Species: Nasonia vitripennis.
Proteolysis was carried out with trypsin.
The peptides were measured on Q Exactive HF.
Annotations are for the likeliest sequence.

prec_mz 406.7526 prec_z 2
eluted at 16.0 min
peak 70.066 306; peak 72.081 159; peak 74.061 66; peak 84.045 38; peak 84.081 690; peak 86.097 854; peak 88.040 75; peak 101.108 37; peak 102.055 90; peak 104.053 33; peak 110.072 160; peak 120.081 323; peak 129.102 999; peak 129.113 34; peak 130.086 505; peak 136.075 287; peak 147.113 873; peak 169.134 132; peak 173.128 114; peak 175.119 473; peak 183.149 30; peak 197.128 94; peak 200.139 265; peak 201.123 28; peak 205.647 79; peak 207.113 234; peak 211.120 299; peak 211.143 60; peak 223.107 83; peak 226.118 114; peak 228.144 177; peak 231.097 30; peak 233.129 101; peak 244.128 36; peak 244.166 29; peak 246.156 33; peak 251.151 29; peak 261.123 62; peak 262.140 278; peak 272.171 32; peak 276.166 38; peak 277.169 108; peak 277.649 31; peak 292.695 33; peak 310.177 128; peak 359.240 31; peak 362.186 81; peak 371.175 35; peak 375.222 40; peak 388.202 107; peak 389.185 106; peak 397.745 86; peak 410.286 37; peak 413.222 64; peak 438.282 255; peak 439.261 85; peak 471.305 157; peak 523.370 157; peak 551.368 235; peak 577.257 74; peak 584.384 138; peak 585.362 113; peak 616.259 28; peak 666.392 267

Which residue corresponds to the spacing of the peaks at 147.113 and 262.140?
Difference 115.027, in line with aspartate (D) (residue mass 115.027).

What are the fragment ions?
147.113 = y1, 262.140 = y2, 375.222 = y3, 585.362 = y5, 228.144 = b2, 438.282 = b4, 551.368 = b5, 666.392 = b6, 129.102 = y1-H2O, 130.086 = y1-NH3, 244.128 = y2-H2O, 211.120 = b2-NH3, 410.286 = a4, 523.370 = a5, 397.745 = parent-H2O^2+, 183.149 = internal PL-CO, 211.143 = internal PL, 70.066 = immonium P, 84.081 = immonium K-NH3, 86.097 = immonium L/I, 88.040 = immonium D, 101.108 = immonium K, 129.113 = immonium R

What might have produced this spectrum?
ARPLLDK 95%

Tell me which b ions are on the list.
b2, b4, b5 and b6.

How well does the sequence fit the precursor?
theoretical_mz=406.7531; error=-1.2 ppm.

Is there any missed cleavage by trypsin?
Zero.